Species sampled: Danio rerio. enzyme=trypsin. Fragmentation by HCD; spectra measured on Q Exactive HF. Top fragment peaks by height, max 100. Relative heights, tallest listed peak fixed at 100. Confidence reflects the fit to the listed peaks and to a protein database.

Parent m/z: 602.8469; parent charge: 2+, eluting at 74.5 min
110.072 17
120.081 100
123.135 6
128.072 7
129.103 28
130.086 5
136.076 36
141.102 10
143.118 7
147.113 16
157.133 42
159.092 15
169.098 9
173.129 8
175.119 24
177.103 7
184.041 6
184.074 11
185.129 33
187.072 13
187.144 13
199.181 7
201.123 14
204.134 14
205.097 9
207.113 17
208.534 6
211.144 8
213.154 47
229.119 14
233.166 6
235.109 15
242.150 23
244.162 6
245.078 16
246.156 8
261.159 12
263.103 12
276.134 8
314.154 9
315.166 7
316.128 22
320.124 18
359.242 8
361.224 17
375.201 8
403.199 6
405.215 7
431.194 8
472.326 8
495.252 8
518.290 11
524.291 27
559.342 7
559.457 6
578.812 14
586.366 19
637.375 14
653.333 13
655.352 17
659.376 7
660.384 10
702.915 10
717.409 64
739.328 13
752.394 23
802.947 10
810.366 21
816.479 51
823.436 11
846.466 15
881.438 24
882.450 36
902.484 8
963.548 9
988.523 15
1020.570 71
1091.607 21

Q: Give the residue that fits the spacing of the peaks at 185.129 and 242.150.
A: The gap is 57.021, which matches glycine (G), residue mass 57.021.

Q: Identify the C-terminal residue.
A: Arginine, R.

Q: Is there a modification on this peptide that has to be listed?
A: Modifications to report: none.

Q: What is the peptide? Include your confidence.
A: LAGFVMNILAR, probability 99%

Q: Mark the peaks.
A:
mz,ion
120.08,imm. F
157.13,a2
175.12,y1
185.13,b2
242.15,b3
246.16,y2
276.13,int(AGF)
359.24,y3
375.20,int(AGFV)
472.33,y4
586.37,y5
717.41,y6
816.48,y7
963.55,y8
1020.57,y9
1091.61,y10

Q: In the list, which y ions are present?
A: y1, y2, y3, y4, y5, y6, y7, y8, y9 and y10.

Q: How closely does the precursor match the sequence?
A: Computed m/z 602.8472, giving -0.5 ppm error.